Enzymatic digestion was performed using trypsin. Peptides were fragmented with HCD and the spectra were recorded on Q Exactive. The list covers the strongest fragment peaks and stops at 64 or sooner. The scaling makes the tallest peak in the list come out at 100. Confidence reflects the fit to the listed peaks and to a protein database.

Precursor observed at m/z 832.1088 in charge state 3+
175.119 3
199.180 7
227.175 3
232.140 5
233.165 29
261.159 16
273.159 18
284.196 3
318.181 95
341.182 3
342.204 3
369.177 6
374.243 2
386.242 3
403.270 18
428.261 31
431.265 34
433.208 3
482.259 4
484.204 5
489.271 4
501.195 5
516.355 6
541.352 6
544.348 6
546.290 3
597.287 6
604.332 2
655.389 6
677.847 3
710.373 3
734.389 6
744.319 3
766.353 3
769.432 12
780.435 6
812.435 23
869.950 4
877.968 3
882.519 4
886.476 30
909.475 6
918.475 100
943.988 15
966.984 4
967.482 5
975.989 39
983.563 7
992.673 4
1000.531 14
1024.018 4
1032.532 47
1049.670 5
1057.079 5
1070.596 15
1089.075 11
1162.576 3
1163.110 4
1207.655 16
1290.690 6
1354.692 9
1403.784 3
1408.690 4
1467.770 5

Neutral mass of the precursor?
2493.305 Da, calculated as (m/z − 1.00728) × 3.

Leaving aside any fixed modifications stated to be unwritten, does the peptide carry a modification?
Yes, as follows: oxidation on M12.

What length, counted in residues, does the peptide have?
23 amino acid residues.

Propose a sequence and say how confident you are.
GLFIIDPDGVIM[Oxidation]HSTINNLPVGR (near certain)

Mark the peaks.
175.119 y(1) | 199.180 internal II-28 | 227.175 internal II | 232.140 y(2) | 233.165 internal LF-28 | 261.159 internal LF | 318.181 b(3) | 342.204 internal IID | 369.177 internal PDGV | 374.243 internal LFI | 403.270 a(4) | 428.261 y(4) | 431.265 b(4) | 482.259 internal PDGVI | 489.271 internal FIID | 516.355 a(5) | 544.348 b(5) | 604.332 y(11)^2+ | 655.389 y(6) | 677.847 y(12)^2+ | 734.389 y(13)^2+ | 769.432 y(7) | 780.435 y(15)-64^2+ | 812.435 y(15)^2+ | 869.950 y(16)^2+ | 882.519 y(8) | 886.476 y(17)-64^2+ | 909.475 y(17)-18^2+ | 918.475 y(17)^2+ | 943.988 y(18)-64^2+ | 966.984 y(18)-18^2+ | 967.482 y(18)-17^2+ | 975.989 y(18)^2+ | 983.563 y(9) | 1000.531 y(19)-64^2+ | 1024.018 y(19)-17^2+ | 1032.532 y(19)^2+ | 1057.079 y(20)-64^2+ | 1070.596 y(10) | 1089.075 y(20)^2+ | 1207.655 y(11) | 1290.690 y(12)-64 | 1354.692 y(12) | 1403.784 y(13)-64 | 1467.770 y(13)

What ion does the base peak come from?
m/z 918.475 is due to y(17)^2+, that is, the last 17 residues (PDGVIMHSTINNLPVGR), charge 2+.

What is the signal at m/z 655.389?
Peak at m/z 655.389, assigned y(6): the last 6 residues (NLPVGR), charge 1+.

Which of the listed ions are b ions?
b3, b4 and b5.

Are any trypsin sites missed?
The peptide contains none.